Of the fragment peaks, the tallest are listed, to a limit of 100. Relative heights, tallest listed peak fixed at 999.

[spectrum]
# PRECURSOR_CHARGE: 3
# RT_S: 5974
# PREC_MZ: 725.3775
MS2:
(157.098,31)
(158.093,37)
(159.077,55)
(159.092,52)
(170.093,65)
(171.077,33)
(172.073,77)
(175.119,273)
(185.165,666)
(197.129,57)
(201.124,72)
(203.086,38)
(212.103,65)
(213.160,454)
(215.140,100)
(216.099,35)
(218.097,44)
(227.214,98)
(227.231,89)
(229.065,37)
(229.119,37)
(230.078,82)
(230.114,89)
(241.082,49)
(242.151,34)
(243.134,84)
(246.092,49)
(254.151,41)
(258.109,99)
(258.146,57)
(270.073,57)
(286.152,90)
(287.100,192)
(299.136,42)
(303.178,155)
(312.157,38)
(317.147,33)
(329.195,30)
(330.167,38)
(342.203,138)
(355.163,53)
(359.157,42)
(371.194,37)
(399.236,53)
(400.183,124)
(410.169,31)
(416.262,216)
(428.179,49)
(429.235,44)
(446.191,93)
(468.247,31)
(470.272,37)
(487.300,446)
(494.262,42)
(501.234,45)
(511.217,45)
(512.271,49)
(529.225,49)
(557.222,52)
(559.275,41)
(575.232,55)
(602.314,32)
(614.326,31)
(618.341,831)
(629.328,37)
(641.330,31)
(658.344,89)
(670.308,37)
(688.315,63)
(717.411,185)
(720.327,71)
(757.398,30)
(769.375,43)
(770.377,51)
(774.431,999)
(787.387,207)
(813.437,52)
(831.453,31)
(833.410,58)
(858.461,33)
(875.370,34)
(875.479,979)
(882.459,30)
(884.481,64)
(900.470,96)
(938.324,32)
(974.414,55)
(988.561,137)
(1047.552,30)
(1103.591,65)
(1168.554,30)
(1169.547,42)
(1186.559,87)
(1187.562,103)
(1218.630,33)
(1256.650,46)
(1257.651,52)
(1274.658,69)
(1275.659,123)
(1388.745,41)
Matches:
- VIESTQELGNDLTGVMALQR (0.99)
Formula: C91H156N26O33S; Precursor error: +2.7 ppm; Matched intensity: 80%; Backbone bonds with an ion: 16 of 19; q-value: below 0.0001; Protein: Spectrin beta chain (sptbn1, A0AB13A3L2); Protein positions: 898-917; Measured neutral mass: 2173.111 Da; Residues whose order the peaks leave open: V1-I2, T5-Q6, G9-N10
Fragment ions: {"internal GV": 157.10, "y1-NH3+": 158.09, "internal TG": 159.08, "internal GN": 172.07, "y1+": 175.12, "a2+": 185.17, "internal LT-H2O": 197.13, "internal DL-CO": 201.12, "internal MA": 203.09, "internal TQ-H2O": 212.10, "b2+": 213.16, "internal LT": 215.14, "internal DL": 229.12, "internal ND": 230.08, "internal TQ": 230.11, "internal LQ": 242.15, "internal IE": 243.13, "internal QE": 258.11, "internal TGV": 258.15, "y2-NH3+": 286.15, "internal GND": 287.10, "internal STQ-H2O": 299.14, "y2+": 303.18, "internal IES-H2O": 312.16, "internal STQ": 317.15, "internal IES": 330.17, "b3+": 342.20, "internal TQE": 359.16, "internal QEL": 371.19, "y3-NH3+": 399.24, "internal LGND": 400.18, "y3+": 416.26, "b4+": 429.24, "internal ESTQ": 446.19, "y4-NH3+": 470.27, "y4+": 487.30, "b5-H2O+": 512.27, "y5+": 618.34, "b6+": 658.34, "y6+": 717.41, "y7-NH3+": 757.40, "b7-H2O+": 769.38, "y7+": 774.43, "b7+": 787.39, "y8-NH3+": 858.46, "y8+": 875.48, "b8-H2O+": 882.46, "b8+": 900.47, "y9+": 988.56, "y10+": 1103.59, "b11-H2O+": 1168.55, "b11+": 1186.56, "b11+ M+1": 1187.56, "y12-H2O+": 1256.65, "y12-H2O+ M+1": 1257.65, "y12+": 1274.66}

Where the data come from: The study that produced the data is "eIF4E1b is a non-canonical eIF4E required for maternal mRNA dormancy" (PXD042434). The origin of the sample is Danio rerio. The digesting enzyme was trypsin. MS2 fragmentation method: HCD.